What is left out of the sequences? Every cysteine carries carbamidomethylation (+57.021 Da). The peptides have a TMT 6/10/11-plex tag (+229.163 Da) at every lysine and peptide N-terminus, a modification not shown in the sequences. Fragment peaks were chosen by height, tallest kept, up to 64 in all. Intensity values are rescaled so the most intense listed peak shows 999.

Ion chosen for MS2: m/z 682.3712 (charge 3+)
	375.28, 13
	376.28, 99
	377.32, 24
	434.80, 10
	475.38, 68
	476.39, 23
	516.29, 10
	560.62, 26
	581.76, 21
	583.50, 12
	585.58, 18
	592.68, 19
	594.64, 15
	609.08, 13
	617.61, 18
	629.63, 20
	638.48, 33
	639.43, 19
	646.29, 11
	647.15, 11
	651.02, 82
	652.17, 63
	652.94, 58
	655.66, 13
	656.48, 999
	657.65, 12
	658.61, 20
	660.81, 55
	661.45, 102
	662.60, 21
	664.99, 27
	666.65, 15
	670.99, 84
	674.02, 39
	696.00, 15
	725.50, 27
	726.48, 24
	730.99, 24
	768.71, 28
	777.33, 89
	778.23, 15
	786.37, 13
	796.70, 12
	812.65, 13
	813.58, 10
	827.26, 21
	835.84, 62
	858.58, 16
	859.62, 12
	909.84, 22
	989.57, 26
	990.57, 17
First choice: LIETTANM[+15.9949]NSSYVK 0.90
Modified residues: oxidation on M8 | Molecular formula: C83[13C]8H151N19[15N]2O29S | Precursor error: +0.1 ppm | Matched intensity: 19% | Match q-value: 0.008
Ions assigned:
| m/z | ion |
|---|---|
| 376.28 | y1 |
| 377.32 | y1 13C |
| 475.38 | y2 |
| 476.39 | y2 13C |
| 560.62 | b8²⁺ |
| 638.48 | y3 |
| 660.81 | b10²⁺ |
| 725.50 | y4 |
| 730.99 | y11²⁺ |
| 777.33 | b12-H2O²⁺ or b12-NH3²⁺ |

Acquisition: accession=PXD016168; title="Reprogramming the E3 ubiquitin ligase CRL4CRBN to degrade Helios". Sampled organism(s): Homo sapiens. Sample conditions: run type: fraction series; strain: Jurkat; material: cells; health: T-cell acute lymphoblastic leukemia cell line; time: 4 hours; tmt channels: vehicle (DMSO) x3, ALV1 1 µM, ALV2 1 µM; fraction: 17. Peptides were produced with trypsin as the protease. Peptides were fragmented with CID and the spectra were recorded on Orbitrap Fusion Lumos. Fragment tolerance: 0.5 m/z.